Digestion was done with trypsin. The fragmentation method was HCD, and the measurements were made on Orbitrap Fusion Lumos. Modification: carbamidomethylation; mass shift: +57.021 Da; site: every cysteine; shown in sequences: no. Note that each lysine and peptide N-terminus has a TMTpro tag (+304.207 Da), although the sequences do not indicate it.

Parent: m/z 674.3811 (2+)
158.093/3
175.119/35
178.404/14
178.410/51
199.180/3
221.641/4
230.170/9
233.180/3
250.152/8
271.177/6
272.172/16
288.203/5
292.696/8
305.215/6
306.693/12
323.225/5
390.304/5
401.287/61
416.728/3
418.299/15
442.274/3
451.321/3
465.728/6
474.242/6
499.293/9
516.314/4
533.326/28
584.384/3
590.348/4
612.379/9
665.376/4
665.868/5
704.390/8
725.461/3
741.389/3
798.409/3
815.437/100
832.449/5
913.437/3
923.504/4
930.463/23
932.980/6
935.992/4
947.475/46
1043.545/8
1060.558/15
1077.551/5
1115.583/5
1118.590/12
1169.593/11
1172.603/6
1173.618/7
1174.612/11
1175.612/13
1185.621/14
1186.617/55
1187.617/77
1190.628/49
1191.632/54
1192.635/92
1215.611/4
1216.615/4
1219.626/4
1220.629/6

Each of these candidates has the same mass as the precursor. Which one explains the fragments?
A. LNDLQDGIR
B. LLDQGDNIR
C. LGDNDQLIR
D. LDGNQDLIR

D, i.e. LDGNQDLIR. Matching the b and y ions to the spectrum gives 6 for A, 6 for B, 10 for C and 13 for D.

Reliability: 99%
Fragment ions: y1-NH3 at 158.093; y1 at 175.119; y2-NH3 at 271.177; y2 at 288.203; whole tag at 305.215; a1 at 390.304; y3 at 401.287; b1 at 418.299; y4 at 516.314; b2 at 533.326; b3 at 590.348; prec-H2O²⁺ at 665.376; prec-NH3²⁺ at 665.868; b4 at 704.390; y6-NH3 at 741.389; y7-NH3 at 798.409; y7 at 815.437; b5 at 832.449; y8-NH3 at 913.437; y8 at 930.463; b6 at 947.475; b7 at 1060.558